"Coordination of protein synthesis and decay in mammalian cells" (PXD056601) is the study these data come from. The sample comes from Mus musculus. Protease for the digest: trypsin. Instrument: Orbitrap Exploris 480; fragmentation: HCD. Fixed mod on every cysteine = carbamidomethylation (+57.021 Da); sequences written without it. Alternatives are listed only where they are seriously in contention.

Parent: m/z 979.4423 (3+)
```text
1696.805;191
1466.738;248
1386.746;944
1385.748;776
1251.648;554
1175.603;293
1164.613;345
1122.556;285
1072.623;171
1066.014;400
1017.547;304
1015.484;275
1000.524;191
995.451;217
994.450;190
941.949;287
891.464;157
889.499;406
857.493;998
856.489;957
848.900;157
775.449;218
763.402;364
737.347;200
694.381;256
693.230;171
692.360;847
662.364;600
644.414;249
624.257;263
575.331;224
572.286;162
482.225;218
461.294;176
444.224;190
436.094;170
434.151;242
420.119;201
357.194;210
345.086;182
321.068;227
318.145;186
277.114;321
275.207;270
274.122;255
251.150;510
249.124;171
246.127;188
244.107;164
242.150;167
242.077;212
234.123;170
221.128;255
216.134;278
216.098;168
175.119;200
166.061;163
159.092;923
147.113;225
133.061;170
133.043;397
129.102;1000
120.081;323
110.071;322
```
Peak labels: 147.113: y1 +K, 275.207: y2 +K, 461.294: y3 +W, 575.331: y4 +N, 662.364: y5 +S, 775.449: y6 +L, 889.499: y7 +N, 1017.547: y8 +Q, 1164.613: y9 +F, 1251.648: y10 +S, 1466.738: y12 +SQ, 1696.805: y14 +DD, 848.900: y14++, 941.949: y16++ +SV, 1015.484: y17++ +F, 1066.014: y18++ +T, 1122.556: y19++ +L, 420.119: b4, 693.230: b6 +CL, 129.102: y1-H2O, 1000.524: y8-NH3, 242.077: b3-H2O, 434.151: int CCL, 436.094: int DCC, 120.081: F immonium, 133.043: C(cam) immonium, 159.092: W immonium
Call: GSDCCLLTFSVDDSQSFQNLSNWKK
Estimated confidence: near certain, 99%
Also possible: none
Elemental formula: C125H190N34O44S2; Monoisotopic mass: 2935.3117 Da; Precursor error: -2.2 ppm; Order taken from the database: G1-C4, C5-L6, S10-V11, S14-Q15
Another precursor seems to contribute: LHDEEIQELQAQIQEQHVQIDVDVSKPDLTAALR [z=4] - 175.119: y1, 251.150: b2, 644.414: y6, 737.347: b6, 856.489: y8, 994.450: b8